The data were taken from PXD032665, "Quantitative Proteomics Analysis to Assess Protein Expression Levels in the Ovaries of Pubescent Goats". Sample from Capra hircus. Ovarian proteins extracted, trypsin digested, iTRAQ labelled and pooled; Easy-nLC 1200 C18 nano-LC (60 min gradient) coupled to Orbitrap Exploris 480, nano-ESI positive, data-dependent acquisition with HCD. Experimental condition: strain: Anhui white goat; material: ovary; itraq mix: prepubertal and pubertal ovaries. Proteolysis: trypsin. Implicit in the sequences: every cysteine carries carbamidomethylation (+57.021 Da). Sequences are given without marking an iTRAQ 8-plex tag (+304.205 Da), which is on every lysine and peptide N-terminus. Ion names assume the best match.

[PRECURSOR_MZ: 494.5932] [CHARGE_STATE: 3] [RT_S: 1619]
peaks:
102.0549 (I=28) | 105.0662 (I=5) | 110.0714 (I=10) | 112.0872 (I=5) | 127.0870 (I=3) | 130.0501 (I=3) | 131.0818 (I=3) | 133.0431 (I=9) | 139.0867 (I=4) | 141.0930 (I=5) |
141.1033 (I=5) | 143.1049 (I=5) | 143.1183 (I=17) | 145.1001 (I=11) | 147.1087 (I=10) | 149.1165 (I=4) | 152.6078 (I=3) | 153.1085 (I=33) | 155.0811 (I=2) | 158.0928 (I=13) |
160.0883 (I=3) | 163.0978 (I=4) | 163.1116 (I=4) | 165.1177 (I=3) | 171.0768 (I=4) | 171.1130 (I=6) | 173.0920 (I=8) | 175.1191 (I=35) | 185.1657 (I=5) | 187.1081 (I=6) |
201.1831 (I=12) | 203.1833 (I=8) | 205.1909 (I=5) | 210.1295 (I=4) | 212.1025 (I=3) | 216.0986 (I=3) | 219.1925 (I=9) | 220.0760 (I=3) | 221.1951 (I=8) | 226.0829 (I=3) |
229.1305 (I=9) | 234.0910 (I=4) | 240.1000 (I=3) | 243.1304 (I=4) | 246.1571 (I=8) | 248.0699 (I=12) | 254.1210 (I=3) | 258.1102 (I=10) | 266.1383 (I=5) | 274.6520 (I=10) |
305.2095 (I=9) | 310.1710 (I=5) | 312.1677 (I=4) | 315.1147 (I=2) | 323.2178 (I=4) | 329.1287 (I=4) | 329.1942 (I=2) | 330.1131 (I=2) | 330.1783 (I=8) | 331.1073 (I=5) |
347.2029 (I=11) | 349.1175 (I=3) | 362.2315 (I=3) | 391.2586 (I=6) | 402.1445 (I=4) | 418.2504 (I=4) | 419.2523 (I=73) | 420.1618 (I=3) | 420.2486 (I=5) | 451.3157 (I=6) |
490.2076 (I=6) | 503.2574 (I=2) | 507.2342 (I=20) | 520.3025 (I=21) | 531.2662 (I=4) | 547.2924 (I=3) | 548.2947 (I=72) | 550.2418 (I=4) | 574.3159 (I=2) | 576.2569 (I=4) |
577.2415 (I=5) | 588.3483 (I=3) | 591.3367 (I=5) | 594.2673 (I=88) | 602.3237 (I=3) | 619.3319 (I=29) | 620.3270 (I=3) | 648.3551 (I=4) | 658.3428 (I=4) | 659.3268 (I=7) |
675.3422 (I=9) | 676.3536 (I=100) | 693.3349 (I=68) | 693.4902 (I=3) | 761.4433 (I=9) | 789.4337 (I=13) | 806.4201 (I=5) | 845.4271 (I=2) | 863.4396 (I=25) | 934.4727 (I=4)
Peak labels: {"y1": 175.1191, "y2": 246.1571, "y3": 347.2029, "y4": 507.2342, "y4 2+": 254.1210, "y5": 594.2673, "y6": 693.3349, "y7": 806.4201, "y8": 863.4396, "y9": 934.4727, "b1": 419.2523, "b2": 548.2947, "b3": 619.3319, "b4": 676.3536, "b5": 789.4337, "y1-NH3": 158.0928, "y2-NH3": 229.1305, "y3-H2O": 329.1942, "y3-NH3": 330.1783, "y4-NH3": 490.2076, "y5-H2O": 576.2569, "y5-NH3": 577.2415, "y8-H2O": 845.4271, "b2-NH3": 531.2662, "b4-H2O": 658.3428, "b4-NH3": 659.3268, "a1": 391.2586, "a2": 520.3025, "a3": 591.3367, "a5": 761.4433, "internal-GI-CO": 143.1183, "internal-TA-H2O": 155.0811, "internal-GI": 171.1130, "internal-TA": 173.0920, "internal-VS": 187.1081, "internal-SC-CO": 220.0760, "internal-EAG-H2O": 240.1000, "internal-SC": 248.0699, "internal-EAG": 258.1102, "internal-SCT-H2O": 331.1073, "internal-SCT": 349.1175, "immonium E": 102.0549, "immonium R-NH3": 112.0872, "immonium C(cam)": 133.0431}
Possible sequences:
* NEAGIVSCTAR - 99%
PTMs: only the fixed ones; Molecular formula: C53[13C]7H104N19[15N]O21S; Precursor error: -2.2 ppm; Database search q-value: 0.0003; Observed mass: 1480.758 Da